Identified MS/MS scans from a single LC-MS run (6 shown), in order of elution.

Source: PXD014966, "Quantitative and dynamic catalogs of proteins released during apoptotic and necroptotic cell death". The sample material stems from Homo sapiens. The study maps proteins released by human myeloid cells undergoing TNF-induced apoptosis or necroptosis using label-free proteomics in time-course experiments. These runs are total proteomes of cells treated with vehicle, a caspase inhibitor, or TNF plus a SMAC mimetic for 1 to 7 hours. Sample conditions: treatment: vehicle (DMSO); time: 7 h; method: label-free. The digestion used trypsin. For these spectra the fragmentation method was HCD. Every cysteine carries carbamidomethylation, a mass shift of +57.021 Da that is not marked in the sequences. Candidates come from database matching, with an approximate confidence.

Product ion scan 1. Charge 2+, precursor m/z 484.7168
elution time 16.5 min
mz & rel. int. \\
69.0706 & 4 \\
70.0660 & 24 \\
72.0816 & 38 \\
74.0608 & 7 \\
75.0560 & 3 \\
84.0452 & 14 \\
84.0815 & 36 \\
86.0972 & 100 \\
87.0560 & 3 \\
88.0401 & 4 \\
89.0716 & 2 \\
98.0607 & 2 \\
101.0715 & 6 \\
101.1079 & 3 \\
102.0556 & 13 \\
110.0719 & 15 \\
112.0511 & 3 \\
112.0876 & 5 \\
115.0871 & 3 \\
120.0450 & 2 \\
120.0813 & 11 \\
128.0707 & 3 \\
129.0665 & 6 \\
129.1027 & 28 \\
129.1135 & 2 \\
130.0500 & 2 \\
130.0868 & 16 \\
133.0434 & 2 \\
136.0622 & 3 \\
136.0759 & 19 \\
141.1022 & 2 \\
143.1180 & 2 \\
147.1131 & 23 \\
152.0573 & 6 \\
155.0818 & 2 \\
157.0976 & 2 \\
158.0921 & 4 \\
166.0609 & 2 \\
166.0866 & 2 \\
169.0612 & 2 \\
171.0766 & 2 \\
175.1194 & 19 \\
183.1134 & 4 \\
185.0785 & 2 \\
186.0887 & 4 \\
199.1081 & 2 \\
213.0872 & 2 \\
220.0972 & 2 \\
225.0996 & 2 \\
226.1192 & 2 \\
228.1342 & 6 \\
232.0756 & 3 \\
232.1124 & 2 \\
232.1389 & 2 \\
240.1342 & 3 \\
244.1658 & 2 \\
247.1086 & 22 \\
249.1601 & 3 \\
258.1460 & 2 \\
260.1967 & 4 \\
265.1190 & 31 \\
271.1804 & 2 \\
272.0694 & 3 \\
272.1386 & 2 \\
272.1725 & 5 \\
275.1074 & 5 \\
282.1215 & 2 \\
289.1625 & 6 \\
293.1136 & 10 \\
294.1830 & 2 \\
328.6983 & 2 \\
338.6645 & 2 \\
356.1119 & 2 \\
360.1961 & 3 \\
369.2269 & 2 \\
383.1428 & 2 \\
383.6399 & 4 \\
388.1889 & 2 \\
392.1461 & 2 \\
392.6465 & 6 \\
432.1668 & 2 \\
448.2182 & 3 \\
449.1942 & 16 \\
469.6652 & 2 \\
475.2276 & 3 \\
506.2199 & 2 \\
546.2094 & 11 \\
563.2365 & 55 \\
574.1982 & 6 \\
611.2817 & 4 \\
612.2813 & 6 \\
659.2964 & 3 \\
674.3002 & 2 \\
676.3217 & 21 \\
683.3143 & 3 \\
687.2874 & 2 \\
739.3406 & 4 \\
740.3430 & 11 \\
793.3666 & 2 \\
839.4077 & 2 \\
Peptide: EYINCNR, probability 99%
Calculated mass: 967.4182 Da
Precursor error: +0.9 ppm
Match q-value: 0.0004
Order not fixed by the main ion series: E1-Y2
What each peak is: 175.1194 y1; 289.1625 y2; 449.1942 y3; 563.2365 y4; 282.1215 y4²⁺; 676.3217 y5; 338.6645 y5²⁺; 293.1136 b2; 158.0921 y1-NH3; 272.1386 y2-NH3; 432.1668 y3-NH3; 546.2094 y4-NH3; 659.2964 y5-NH3; 388.1889 b3-H2O; 102.0556 a1; 265.1190 a2; 228.1342 internal-IN; 84.0452 E-H2O immonium; 86.0972 L/I immonium; 87.0560 N immonium; 112.0876 R-NH3 immonium; 129.1135 R immonium; 133.0434 C(cam) immonium; 136.0759 Y immonium

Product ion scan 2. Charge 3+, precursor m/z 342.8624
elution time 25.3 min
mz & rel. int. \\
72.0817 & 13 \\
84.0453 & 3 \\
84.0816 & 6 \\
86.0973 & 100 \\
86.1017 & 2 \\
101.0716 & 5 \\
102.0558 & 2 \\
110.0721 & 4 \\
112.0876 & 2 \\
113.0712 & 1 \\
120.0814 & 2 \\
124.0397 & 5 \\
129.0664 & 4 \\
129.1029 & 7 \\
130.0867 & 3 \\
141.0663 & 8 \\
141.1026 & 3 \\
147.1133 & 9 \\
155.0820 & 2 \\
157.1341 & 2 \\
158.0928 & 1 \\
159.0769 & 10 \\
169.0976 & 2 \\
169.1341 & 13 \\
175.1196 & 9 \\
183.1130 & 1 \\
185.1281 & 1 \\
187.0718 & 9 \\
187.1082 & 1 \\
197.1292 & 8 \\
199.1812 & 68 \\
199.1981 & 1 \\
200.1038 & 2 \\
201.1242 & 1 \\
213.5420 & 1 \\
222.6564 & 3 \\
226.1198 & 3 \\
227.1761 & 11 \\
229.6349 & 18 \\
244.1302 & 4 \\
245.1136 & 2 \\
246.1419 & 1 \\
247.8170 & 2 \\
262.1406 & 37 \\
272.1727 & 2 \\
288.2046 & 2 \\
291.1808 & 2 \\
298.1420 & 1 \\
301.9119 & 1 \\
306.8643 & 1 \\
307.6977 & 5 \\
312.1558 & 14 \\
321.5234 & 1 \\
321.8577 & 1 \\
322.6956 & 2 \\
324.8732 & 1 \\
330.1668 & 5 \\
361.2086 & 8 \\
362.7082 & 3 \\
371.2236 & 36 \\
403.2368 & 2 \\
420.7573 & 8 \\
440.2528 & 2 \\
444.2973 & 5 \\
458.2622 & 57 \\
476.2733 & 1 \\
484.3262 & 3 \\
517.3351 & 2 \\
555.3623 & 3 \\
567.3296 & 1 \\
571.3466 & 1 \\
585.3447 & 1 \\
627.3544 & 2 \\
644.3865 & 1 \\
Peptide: GEVPAELRR, probability 95%
Calculated mass: 1025.5618 Da
Precursor error: +3.5 ppm
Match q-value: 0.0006
Order not fixed by the main ion series: G1-E2, A5-E6, L7-R8
What each peak is: 175.1196 y1; 222.6564 y3²⁺; 644.3865 y5; 322.6956 y5²⁺; 371.2236 y6²⁺; 247.8170 y6³⁺; 420.7573 y7²⁺; 187.0718 b2; 158.0928 y1-NH3; 627.3544 y5-NH3; 362.7082 y6-NH3²⁺; 476.2733 y8-H2O²⁺; 159.0769 a2; 298.1420 internal-PAE; 567.3296 internal-PAELR; 72.0817 V immonium; 84.0453 E-H2O immonium; 86.0973 L/I immonium; 102.0558 E immonium; 112.0876 R-NH3 immonium

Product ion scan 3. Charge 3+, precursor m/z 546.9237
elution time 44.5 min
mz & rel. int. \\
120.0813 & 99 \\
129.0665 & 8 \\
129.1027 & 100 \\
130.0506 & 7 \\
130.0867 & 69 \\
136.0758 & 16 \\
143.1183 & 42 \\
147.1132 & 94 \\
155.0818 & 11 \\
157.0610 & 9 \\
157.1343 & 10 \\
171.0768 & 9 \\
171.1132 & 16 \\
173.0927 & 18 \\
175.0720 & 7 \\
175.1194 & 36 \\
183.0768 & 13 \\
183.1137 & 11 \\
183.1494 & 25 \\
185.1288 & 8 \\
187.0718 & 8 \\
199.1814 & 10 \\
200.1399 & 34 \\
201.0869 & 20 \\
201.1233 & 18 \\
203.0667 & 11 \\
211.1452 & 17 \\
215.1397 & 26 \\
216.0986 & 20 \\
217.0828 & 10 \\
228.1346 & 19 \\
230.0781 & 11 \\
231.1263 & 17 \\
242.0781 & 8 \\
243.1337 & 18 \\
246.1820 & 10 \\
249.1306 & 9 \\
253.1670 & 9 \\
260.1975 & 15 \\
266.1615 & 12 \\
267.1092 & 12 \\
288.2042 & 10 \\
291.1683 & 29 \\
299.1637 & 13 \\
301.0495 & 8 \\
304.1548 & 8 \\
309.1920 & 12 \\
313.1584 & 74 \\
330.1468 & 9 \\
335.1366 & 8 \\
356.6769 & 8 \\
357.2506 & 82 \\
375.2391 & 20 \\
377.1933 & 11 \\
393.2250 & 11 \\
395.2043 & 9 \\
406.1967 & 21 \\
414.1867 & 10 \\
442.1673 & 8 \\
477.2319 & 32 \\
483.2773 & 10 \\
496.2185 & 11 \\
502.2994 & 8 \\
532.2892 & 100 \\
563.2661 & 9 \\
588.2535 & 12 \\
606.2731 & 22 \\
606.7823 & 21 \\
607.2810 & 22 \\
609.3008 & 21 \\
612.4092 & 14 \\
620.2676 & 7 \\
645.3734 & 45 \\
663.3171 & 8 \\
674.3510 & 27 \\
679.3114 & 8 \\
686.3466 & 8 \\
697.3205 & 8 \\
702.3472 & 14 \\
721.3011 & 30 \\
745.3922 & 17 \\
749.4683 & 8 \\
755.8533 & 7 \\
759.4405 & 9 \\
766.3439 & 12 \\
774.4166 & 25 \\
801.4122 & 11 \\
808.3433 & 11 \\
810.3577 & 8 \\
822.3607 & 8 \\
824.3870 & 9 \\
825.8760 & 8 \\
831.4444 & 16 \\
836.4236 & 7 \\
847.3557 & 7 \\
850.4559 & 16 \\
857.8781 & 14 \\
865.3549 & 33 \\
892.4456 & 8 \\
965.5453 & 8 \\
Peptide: LRFDIEGSDEADGSK, probability 99%
Calculated mass: 1637.7533 Da
Precursor error: -2.5 ppm
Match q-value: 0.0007
Order not fixed by the main ion series: L1-D4, G13-S14
What each peak is: 147.1132 y1; 291.1683 y3; 406.1967 y4; 477.2319 y5; 606.2731 y6; 721.3011 y7; 865.3549 y9; 532.2892 b4; 645.3734 b5; 774.4166 b6; 831.4444 b7; 129.1027 y1-H2O; 130.0867 y1-NH3; 253.1670 b2-NH3; 120.0813 F immonium
Further peaks fit a co-eluting peptide: KHEFM(+15.99)SDTNLSEHAAIPLK/4 at m/z 546.77, with 260.1975 y2; 266.1615 b2; 357.2506 y3; 395.2043 b3; 612.4092 y6; 749.4683 y7; 965.5453 y9

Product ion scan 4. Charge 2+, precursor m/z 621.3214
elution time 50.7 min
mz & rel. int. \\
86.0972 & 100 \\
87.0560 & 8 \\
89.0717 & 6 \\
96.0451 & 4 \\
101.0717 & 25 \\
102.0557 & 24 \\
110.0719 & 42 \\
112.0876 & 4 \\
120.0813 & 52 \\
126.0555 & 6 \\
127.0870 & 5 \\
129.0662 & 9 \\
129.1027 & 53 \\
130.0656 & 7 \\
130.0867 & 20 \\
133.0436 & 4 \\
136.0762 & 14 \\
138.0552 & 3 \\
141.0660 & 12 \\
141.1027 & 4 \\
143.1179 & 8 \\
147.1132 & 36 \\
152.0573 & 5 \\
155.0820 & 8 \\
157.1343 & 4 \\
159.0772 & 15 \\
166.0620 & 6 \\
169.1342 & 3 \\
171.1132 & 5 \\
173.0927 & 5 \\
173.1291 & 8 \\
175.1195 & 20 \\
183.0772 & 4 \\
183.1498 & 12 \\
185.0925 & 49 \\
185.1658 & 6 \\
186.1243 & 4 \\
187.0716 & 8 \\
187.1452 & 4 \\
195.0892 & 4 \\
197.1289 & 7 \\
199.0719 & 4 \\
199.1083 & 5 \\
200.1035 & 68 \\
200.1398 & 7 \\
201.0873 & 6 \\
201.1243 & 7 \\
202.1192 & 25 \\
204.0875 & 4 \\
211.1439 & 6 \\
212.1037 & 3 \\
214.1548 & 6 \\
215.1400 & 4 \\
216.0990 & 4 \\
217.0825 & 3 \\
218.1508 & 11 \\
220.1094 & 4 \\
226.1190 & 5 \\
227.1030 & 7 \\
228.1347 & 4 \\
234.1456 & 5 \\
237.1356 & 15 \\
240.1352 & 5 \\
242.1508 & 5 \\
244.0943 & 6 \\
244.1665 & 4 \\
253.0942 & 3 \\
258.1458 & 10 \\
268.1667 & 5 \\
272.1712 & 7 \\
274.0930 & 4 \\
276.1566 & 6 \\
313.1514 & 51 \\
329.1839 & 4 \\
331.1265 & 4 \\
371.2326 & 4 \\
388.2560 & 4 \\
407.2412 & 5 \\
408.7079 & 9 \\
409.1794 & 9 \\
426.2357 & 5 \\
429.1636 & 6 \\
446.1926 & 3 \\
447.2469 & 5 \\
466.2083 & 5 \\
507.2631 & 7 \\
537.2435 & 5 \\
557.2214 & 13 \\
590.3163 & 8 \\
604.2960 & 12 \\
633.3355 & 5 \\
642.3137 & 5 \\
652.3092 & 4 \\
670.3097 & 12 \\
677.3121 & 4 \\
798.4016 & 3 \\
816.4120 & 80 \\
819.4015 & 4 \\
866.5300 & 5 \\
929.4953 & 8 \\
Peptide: (+42.01)-AAQIPESDQIK, probability 99%
Calculated mass: 1240.6299 Da
Precursor error: -1.4 ppm
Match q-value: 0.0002
Order not fixed by the main ion series: A1-A2, P5-E6, S7-D8, Q9-I10
What each peak is: 147.1132 y1; 388.2560 y3; 590.3163 y5; 816.4120 y7; 408.7079 y7²⁺; 929.4953 y8; 185.0925 b2; 313.1514 b3; 426.2357 b4; 129.1027 y1-H2O; 130.0867 y1-NH3; 371.2326 y3-NH3; 798.4016 y7-H2O; 331.1265 internal-SDQ; 429.1636 internal-PESD; 557.2214 internal-PESDQ; 670.3097 internal-PESDQI; 86.0972 L/I immonium; 101.0717 Q immonium; 102.0557 E immonium

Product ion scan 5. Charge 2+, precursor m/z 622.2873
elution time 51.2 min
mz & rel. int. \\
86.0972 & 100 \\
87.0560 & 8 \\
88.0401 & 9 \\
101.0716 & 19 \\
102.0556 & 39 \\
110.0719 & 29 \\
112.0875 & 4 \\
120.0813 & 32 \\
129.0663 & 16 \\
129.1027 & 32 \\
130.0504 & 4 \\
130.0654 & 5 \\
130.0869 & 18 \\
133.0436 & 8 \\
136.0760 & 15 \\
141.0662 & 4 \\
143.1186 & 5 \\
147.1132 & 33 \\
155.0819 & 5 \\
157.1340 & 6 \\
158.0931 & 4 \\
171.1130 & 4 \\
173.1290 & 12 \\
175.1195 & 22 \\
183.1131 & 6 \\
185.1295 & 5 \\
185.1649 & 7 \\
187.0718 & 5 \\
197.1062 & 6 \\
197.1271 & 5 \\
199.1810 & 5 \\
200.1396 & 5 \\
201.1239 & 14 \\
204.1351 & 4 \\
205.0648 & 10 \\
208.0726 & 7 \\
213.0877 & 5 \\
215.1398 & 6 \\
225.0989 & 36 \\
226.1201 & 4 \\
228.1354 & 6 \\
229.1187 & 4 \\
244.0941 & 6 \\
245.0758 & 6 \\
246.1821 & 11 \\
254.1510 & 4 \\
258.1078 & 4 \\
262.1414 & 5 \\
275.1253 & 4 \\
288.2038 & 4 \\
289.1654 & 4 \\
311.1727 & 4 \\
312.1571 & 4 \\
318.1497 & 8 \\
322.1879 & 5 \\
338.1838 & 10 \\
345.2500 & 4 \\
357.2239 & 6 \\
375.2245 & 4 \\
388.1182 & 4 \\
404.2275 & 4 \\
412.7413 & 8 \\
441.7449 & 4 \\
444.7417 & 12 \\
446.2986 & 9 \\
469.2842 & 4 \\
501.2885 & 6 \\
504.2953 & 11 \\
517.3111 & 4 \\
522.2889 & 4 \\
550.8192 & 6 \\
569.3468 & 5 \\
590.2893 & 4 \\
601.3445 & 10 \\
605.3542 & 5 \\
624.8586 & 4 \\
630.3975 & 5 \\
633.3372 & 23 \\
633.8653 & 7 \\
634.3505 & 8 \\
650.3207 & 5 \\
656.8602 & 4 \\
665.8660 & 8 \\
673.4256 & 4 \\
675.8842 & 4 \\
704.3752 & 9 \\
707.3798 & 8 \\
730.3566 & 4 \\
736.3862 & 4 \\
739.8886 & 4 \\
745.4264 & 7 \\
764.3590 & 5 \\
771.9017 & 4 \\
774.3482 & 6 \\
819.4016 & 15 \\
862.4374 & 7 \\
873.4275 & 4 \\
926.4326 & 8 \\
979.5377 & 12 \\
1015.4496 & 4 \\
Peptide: M(+15.99)GIGM(+15.99)AEFLDK, probability 99%
Calculated mass: 1242.5624 Da
Precursor error: -1.9 ppm
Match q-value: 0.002
Order not fixed by the main ion series: M1-G2, G4-E7
What each peak is: 147.1132 y1; 262.1414 y2; 375.2245 y3; 522.2889 y4; 926.4326 y8; 205.0648 b2; 318.1497 b3; 129.1027 y1-H2O; 130.0869 y1-NH3; 862.4374 y8-CH4SO; 141.0662 b2-CH4SO; 254.1510 b3-CH4SO; 311.1727 b4-CH4SO; 590.2893 precursor-CH4SO²⁺; 228.1354 internal-GIG; 86.0972 L/I immonium; 88.0401 D immonium; 102.0556 E immonium; 120.0813 F immonium
Further peaks fit a co-eluting peptide: RVTFEADENENITVVK/3 at m/z 621.99, with 246.1821 y2; 345.2500 y3; 357.2239 b3; 446.2986 y4; 504.2953 b4; 633.3372 b5; 673.4256 y6; 704.3752 b6; 819.4016 b7

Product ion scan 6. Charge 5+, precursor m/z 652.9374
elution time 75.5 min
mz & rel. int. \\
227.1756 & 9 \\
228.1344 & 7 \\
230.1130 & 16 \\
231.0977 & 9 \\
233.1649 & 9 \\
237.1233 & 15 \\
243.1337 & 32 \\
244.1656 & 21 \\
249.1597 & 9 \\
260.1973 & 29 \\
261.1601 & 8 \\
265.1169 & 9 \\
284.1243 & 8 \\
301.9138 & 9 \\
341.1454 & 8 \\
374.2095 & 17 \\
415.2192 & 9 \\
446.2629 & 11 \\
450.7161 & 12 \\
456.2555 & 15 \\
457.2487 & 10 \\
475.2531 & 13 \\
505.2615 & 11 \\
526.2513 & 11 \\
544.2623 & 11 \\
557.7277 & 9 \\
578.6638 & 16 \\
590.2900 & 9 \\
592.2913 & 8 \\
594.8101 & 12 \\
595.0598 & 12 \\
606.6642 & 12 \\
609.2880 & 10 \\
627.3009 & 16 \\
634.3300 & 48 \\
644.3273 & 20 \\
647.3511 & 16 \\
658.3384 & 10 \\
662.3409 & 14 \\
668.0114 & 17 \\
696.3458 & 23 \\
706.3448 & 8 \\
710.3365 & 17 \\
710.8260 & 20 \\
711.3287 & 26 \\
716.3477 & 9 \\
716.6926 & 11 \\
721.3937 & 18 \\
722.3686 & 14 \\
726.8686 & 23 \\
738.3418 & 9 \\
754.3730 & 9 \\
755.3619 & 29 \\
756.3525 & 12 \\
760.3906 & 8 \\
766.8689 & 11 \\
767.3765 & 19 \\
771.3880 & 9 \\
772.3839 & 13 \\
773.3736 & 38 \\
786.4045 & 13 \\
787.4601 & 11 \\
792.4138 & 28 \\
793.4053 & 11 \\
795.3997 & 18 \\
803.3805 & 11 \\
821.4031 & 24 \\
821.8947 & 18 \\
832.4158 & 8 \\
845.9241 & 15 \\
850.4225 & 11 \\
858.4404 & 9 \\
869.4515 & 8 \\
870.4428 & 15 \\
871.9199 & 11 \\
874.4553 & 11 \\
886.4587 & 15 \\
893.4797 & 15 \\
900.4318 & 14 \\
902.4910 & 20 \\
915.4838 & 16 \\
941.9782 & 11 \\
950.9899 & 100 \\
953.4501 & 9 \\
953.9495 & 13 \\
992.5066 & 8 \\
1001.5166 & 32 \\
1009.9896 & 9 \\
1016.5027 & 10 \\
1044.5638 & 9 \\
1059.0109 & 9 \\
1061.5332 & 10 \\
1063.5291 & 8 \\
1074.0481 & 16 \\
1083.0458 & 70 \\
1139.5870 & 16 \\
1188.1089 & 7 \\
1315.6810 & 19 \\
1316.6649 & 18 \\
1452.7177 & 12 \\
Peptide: LEATETQLPIYTPLTHHGELTGHFQGEIK, probability 99%
Calculated mass: 3259.6513 Da
Precursor error: -0.2 ppm
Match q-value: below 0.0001
Order not fixed by the main ion series: L1-E2, A3-T4, T6-Q7, P13-L14, G18-T21, F24-Q25, G26-E27, I28-K29
What each peak is: 260.1973 y2; 446.2629 y4; 721.3937 y6; 858.4404 y7; 915.4838 y8; 1315.6810 y12; 658.3384 y12²⁺; 1452.7177 y13; 726.8686 y13²⁺; 795.3997 y14²⁺; 845.9241 y15²⁺; 950.9899 y17²⁺; 634.3300 y17³⁺; 1001.5166 y18²⁺; 668.0114 y18³⁺; 1083.0458 y19²⁺; 722.3686 y19³⁺; 1139.5870 y20²⁺; 1188.1089 y21²⁺; 792.4138 y21³⁺; 243.1337 b2; 415.2192 b4; 544.2623 b5; 773.3736 b7; 886.4587 b8; 786.4045 y14-H2O²⁺; 941.9782 y17-H2O²⁺; 992.5066 y18-H2O²⁺; 1074.0481 y19-H2O²⁺; 526.2513 b5-H2O; 627.3009 b6-H2O; 755.3619 b7-H2O; 756.3525 b7-NH3; 230.1130 internal-TQ; 231.0977 internal-TE; 237.1233 internal-YT-CO; 265.1169 internal-YT; 374.2095 internal-PIY